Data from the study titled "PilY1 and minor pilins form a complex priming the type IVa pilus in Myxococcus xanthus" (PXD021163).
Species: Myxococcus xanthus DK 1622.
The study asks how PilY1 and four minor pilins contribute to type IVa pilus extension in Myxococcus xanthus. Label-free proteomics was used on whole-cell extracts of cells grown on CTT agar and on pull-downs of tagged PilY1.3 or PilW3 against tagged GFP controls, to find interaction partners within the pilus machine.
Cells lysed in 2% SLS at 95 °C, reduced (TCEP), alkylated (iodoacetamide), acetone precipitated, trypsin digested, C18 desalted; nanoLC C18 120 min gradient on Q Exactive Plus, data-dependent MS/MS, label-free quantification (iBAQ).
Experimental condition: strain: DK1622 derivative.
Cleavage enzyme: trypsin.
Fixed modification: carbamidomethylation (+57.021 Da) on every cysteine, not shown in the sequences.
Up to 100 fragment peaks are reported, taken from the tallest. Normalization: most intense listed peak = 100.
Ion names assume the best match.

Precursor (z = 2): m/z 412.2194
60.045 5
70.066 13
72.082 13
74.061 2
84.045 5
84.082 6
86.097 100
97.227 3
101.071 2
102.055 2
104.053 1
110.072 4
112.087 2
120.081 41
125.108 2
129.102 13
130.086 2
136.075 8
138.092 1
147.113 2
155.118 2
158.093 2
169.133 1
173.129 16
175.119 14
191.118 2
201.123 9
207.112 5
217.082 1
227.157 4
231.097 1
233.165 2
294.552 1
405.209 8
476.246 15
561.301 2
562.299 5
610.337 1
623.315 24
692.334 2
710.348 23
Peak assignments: 175.119: y1 +R, 405.209: y3 +TE, 476.246: y4 +A, 623.315: y5 +F, 710.348: y6 +S, 201.123: b2 +LS, 158.093: y1-17, 692.334: y6-18, 173.129: a2, 231.097: int(TE), 60.045: Imm-S, 74.061: Imm-T, 84.045: Imm-E-18, 86.097: Imm-L/I, 102.055: Imm-E, 112.087: Imm-R-17, 120.081: Imm-F
Match: LSFATER
Confidence in the match: confident
Mods: none
Chemical formula: C36H58N10O12
Theoretical neutral mass: 822.4236 Da
Precursor mass error: +0.8 ppm
Matched intensity: 73%
Cleavages seen: 5 of 6
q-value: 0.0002
Protein match: Aminotransferase, class II (MXAN_3748, Q1D5Z3)
Position in protein: 145-151
Protein's organism: Myxococcus xanthus
Observed mass: 822.424 Da